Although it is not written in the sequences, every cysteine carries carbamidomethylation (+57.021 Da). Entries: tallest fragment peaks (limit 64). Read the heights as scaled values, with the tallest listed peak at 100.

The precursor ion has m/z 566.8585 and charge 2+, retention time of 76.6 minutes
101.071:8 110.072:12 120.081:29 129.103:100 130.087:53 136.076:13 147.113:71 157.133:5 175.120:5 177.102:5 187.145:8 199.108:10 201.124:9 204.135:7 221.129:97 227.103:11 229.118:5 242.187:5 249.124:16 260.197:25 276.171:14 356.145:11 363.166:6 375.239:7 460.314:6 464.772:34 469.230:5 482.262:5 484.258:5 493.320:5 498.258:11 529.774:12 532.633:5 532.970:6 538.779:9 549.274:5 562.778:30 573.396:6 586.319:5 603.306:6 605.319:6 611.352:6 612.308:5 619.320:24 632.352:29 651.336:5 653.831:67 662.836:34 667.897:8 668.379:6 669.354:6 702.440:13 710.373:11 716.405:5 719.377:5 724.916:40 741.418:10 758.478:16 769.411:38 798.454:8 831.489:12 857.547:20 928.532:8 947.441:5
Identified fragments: y1 +K 147.113, y2 +G 204.135, y8 758.478, y9 +V 857.547, y10^2 +K 493.320, b2 +FK 276.171, b3 +V 375.239, y1-18 129.103, y1-17 130.087, immonium F 120.081
Match: FKVTGILAVGK
Match probability: 99%
Mods: none | Formula: C54H93N13O13 | Monoisotopic mass: 1131.7016 Da | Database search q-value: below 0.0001 | Protein's organism: Mus musculus | Neutral mass: 1131.702 Da | Order taken from the database: T4-V9
Probable co-eluting peptide: TFNIRHPEELSLLK/3 at m/z 566.32, with b2 249.124, y2 260.197, b3 363.166, y4 460.314, y5 573.396, b5 632.352, y6 702.440, b6 769.411, y7 831.489, y8 928.532

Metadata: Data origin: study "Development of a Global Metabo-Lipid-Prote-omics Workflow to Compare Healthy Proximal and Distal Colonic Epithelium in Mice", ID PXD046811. Taxonomy: Mus musculus. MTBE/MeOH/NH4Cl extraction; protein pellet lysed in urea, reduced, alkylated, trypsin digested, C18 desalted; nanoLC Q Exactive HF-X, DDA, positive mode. Sample details: genotype: wild type; health: healthy. Proteolytic enzyme: trypsin. MS/MS on Q Exactive HF-X, fragmentation by HCD.